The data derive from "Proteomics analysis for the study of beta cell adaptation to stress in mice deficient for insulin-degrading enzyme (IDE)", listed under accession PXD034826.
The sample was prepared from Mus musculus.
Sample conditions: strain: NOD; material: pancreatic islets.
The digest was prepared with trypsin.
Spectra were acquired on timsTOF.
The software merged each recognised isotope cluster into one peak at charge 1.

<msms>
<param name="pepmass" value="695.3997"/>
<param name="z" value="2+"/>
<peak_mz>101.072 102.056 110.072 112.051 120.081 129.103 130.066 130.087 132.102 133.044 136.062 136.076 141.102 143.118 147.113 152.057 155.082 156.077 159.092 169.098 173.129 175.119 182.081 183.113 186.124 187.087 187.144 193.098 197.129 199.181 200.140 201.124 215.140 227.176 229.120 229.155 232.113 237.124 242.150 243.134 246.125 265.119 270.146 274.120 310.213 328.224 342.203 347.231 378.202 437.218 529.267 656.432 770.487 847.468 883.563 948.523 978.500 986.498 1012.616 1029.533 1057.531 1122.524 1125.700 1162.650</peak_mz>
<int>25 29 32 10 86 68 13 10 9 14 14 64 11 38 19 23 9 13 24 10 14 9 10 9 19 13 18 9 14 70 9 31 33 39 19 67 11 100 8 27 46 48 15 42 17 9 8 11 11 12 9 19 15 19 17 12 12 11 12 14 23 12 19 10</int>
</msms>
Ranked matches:
  TYLEINPLVVTK (99%)
Modifications: none | Molecular formula: C65H108N14O19 | Mass error: -4.8 ppm | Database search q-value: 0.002 | Organism: Mus musculus | Precursor neutral mass: 1388.785 Da | Specificity: one end was not made by the enzyme | Residues whose order the peaks leave open: T1-Y2, P7-V9, V10-T11
Marked peaks: 237.124 a2, 129.103 y1-H2O, 136.076 imm Y, 265.119 b2, 102.056 imm E, 656.432 y6, 1125.700 y10, 147.113 y1, 310.213 internal-PLV, 883.563 y8, 770.487 y7, 1012.616 y9, 347.231 y3, 378.202 b3, 130.087 y1-NH3